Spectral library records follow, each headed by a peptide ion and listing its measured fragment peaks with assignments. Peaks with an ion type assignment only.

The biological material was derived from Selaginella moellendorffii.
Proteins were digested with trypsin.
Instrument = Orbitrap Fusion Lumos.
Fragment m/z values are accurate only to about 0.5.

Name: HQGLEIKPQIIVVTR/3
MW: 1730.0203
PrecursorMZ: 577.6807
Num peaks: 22
266.16 6 b2
375.34 3 y3
436.46 3 b4
463.55 29 y8²⁺
474.47 5 y4
527.73 9 y9²⁺
565.41 12 b5
587.51 8 y5
648.76 7 y11²⁺
678.57 15 b6
679.55 7 b6+i
700.62 12 y6
701.59 4 y6+i
704.84 8 y12²⁺
733.79 100 y13²⁺
797.89 39 y14²⁺
806.65 13 b7
807.69 6 b7+i
828.73 4 y7
829.75 3 y7+i
925.79 29 y8
926.72 12 y8+i
Estimated probability: 0.99